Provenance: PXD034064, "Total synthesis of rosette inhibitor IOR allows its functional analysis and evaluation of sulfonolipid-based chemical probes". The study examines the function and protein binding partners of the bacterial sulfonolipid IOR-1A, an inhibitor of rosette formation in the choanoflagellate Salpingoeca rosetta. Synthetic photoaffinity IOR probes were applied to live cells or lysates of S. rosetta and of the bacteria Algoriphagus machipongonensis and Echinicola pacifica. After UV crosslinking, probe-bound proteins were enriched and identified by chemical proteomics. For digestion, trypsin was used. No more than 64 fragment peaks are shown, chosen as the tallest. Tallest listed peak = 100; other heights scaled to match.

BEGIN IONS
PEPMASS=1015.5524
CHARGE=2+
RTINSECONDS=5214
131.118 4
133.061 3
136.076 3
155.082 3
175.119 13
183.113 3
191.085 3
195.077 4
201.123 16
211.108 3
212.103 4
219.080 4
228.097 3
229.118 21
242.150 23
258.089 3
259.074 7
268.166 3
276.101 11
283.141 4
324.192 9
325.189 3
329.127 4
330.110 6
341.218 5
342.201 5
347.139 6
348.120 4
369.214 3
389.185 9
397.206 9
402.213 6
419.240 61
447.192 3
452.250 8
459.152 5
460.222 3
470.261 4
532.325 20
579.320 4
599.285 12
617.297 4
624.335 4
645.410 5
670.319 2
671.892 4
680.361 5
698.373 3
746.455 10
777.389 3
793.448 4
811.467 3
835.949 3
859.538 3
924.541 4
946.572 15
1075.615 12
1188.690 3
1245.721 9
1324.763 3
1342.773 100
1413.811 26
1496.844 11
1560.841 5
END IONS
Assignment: EVLQM(ox)APGLESLTIIPFR
P(correct): 0.99
Molecular formula: C92H152N22O27S
Mass error: -0.8 ppm
Share of listed intensity explained: 84%
Backbone bonds with an ion: 15 of 17
Protein match: Bifunctional 3'-phosphoadenosine 5'-phosphosulfate synthase (PTSG_04127, F2U6N6)
Location: 527-544
Protein's organism: Salpingoeca rosetta
Measured neutral mass: 2029.090 Da
Order not fixed by the main ion series: E1-V2, P16-F17
Peak annotations: 155.082 = internal-PG, 175.119 = y(1)+, 191.085 = internal-M(ox)A-CO, 201.123 = a(2)+, 211.108 = b(2)-H2O+, 219.080 = internal-M(ox)A, 229.118 = b(2)+, 242.150 = internal-LQ, 268.166 = internal-PGL, 276.101 = internal-QM(ox), 324.192 = b(3)-H2O+, 341.218 = internal-VLQ, 342.201 = b(3)+, 347.139 = internal-QM(ox)A, 389.185 = internal-LQM(ox), 397.206 = internal-PGLE, 402.213 = y(3)-NH3+, 419.240 = y(3)+, 452.250 = b(4)-H2O+, 460.222 = internal-LQM(ox)A, 470.261 = b(4)+, 532.325 = y(4)+, 599.285 = b(5)-H2O+, 617.297 = b(5)+, 624.335 = b(6)-CH4SO+, 645.410 = y(5)+, 670.319 = b(6)-H2O+, 671.892 = y(12)++, 746.455 = y(6)+, 835.949 = y(15)-H2O++, 859.538 = y(7)+, 946.572 = y(8)+, 1075.615 = y(9)+, 1188.690 = y(10)+, 1245.721 = y(11)+, 1324.763 = y(12)-H2O+, 1342.773 = y(12)+, 1413.811 = y(13)+, 1496.844 = y(14)-CH4SO+, 1560.841 = y(14)+